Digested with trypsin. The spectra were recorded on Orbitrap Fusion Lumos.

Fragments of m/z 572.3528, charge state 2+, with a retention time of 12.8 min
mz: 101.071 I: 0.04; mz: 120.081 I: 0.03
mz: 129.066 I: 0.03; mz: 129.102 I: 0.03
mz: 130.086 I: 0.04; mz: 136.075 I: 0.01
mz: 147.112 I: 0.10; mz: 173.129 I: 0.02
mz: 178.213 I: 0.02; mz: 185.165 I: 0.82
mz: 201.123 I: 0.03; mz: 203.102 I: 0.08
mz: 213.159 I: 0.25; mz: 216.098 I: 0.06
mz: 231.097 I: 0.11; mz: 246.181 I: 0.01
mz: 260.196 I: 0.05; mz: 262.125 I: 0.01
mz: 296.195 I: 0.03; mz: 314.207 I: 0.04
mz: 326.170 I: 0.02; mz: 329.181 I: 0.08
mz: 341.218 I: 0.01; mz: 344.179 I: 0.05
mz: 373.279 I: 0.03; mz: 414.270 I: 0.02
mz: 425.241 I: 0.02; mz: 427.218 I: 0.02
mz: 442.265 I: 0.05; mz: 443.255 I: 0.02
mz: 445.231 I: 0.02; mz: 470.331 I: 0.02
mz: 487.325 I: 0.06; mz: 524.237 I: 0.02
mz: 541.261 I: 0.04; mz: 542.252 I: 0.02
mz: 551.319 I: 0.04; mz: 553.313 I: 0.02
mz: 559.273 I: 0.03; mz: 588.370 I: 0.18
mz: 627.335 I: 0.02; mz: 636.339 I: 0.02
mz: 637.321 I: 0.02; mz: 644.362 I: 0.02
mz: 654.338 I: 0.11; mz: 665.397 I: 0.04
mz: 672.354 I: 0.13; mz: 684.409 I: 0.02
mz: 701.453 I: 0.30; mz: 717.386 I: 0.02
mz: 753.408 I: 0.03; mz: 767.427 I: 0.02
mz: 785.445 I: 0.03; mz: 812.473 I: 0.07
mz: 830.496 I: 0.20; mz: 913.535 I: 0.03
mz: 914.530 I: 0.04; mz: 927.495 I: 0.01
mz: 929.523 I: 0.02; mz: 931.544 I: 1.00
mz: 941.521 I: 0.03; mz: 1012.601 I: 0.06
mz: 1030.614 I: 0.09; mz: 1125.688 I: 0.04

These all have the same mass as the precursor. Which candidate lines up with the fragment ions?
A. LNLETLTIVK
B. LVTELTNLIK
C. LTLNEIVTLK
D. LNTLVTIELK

B, i.e. LVTELTNLIK.

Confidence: 0.99
Fragment annotation:
129.102 → y1-18
130.086 → y1-17
147.112 → y1
173.129 → internal VT-28
185.165 → a2
201.123 → internal VT
203.102 → internal TE-28
213.159 → b2
216.098 → internal TN
231.097 → internal TE
260.196 → y2
296.195 → b3-18
314.207 → b3
326.170 → internal TEL-18
329.181 → internal LTN
341.218 → internal NLI
344.179 → internal TEL
373.279 → y3
425.241 → b4-18
442.265 → internal LTNL
445.231 → internal TELT
487.325 → y4
588.370 → y5
701.453 → y6
753.408 → b7-18
830.496 → y7
913.535 → y8-18
931.544 → y8
1012.601 → y9-18
1030.614 → y9